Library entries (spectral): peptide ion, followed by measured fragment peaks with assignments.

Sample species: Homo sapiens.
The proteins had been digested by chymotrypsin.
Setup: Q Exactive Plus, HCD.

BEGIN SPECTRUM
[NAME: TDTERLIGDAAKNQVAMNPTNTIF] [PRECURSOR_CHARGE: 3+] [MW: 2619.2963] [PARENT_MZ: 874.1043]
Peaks
104.0530 = 7.9 = imm. M, 120.0807 = 21.5 = imm. F, 129.1021 = 27.1, 166.0858 = 21.5 = y1, 171.1123 = 15.5 = internal-IG, 181.0968 = 9.6 = internal-PT-H2O, 187.1438 = 23.2 = internal-TI-CO, 198.0869 = 26.1 = internal-TN-H2O, 199.1072 = 12.8 = internal-PT, 212.1028 = 6.6 = internal-NP,
215.1384 = 16.6 = internal-TI, 216.0973 = 34.6 = internal-TN, 243.1086 = 12.7 = internal-NQ, 246.0903 = 7.1 = internal-MN, 279.1696 = 24.0 = y2, 295.1392 = 19.5 = internal-NPT-H2O, 313.1497 = 24.9 = internal-NPT, 342.1756 = 9.3 = internal-NQV, 378.1772 = 7.6, 396.1869 = 53.1,
414.1972 = 25.3 = internal-PTNT, 509.2707 = 8.9, 510.2259 = 15.0, 527.2854 = 8.9, 528.2316 = 7.5, 603.2726 = 8.4 = b5, 692.3602 = 18.1 = y6, 694.6826 = 9.1, 698.3409 = 6.7 = b6-H2O, 712.3026 = 6.7,
716.3566 = 12.6 = b6, 730.3134 = 8.4, 757.3824 = 21.0 = b14^2, 766.7111 = 9.0, 769.3758 = 14.4, 769.7082 = 24.3, 775.3808 = 44.2, 781.3842 = 37.4, 784.3962 = 8.6, 792.9191 = 12.0,
798.4039 = 14.9 = b15-NH3^2, 804.0734 = 12.3, 806.4038 = 7.1 = y7, 806.9160 = 26.9 = b15^2, 829.4396 = 53.3 = b7, 842.4348 = 26.0 = b16^2, 886.4633 = 9.6 = b8, 899.4466 = 9.0 = b17-NH3^2, 907.9541 = 28.4 = b17^2, 947.9523 = 7.2,
956.4650 = 23.4 = b18-NH3^2, 964.9756 = 100.0 = b18^2, 1001.4863 = 40.4 = b9, 1055.0247 = 12.4 = b20-H2O^2, 1055.5201 = 20.6 = b20-H2O^2+i, 1064.0269 = 25.1 = b20^2, 1072.5238 = 25.0 = b10, 1121.0475 = 14.8 = b21^2, 1143.5616 = 45.5 = b11, 1149.5657 = 10.8,
1160.5902 = 7.7, 1162.5676 = 40.9 = b22-H2O^2, 1171.5723 = 12.7 = b22^2, 1271.6552 = 10.9 = b12
END SPECTRUM
Posterior probability: 99%